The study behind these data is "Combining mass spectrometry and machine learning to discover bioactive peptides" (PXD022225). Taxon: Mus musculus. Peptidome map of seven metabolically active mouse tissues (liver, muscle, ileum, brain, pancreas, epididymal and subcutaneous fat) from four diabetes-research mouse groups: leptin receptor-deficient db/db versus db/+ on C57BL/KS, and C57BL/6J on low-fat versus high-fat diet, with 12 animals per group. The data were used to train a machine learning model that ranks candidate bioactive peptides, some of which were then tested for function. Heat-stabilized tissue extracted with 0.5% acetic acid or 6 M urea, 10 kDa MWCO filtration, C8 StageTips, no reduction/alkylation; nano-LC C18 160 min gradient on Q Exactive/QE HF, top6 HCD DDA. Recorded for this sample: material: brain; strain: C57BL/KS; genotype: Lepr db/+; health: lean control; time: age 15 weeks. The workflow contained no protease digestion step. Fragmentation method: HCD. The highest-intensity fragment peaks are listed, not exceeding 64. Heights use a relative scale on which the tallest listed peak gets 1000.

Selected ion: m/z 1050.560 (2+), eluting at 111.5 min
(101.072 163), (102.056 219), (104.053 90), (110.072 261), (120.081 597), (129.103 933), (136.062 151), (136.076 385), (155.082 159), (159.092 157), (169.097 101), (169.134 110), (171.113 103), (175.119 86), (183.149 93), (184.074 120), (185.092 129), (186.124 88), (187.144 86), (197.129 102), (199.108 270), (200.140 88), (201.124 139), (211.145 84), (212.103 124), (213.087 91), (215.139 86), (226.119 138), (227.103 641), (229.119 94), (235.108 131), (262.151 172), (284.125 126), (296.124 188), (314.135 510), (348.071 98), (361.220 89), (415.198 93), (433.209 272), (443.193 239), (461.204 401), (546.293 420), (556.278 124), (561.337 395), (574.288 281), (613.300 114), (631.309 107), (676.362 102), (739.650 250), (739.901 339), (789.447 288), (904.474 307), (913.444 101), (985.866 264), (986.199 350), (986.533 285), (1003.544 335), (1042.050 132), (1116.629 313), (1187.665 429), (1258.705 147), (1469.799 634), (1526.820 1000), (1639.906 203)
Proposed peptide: PESFLGPNAALVDLDSLVSR 0.99
Modifications: none
Formula: C93H150N24O31
Intensity explained: 65%
Protein: Epsin-1 (Epn1, Q80VP1)
Species: Mus musculus
Residues the ladder does not order: P1-E2, P7-N8, S16-L17
Peak labels: 175.12 = y1 | 262.15 = y2 | 361.22 = y3 | 561.34 = y5 | 676.36 = y6 | 789.45 = y7 | 904.47 = y8 | 1003.54 = y9 | 1116.63 = y10 | 1187.67 = y11 | 1258.71 = y12 | 1469.80 = y14 | 1526.82 = y15 | 1639.91 = y16 | 227.10 = b2 | 314.14 = b3 | 461.20 = b4 | 574.29 = b5 | 631.31 = b6 | 913.44 = b9 | 296.12 = b3-H2O | 443.19 = b4-H2O | 556.28 = b5-H2O | 613.30 = b6-H2O | 199.11 = a2 | 433.21 = a4 | 546.29 = a5 | 1042.05 = precursor-NH3^2 | 155.08 = int GP | 171.11 = int LG | 201.12 = int SL | 212.10 = int PN | 229.12 = int DL | 235.11 = int SF | 102.06 = Imm-E | 120.08 = Imm-F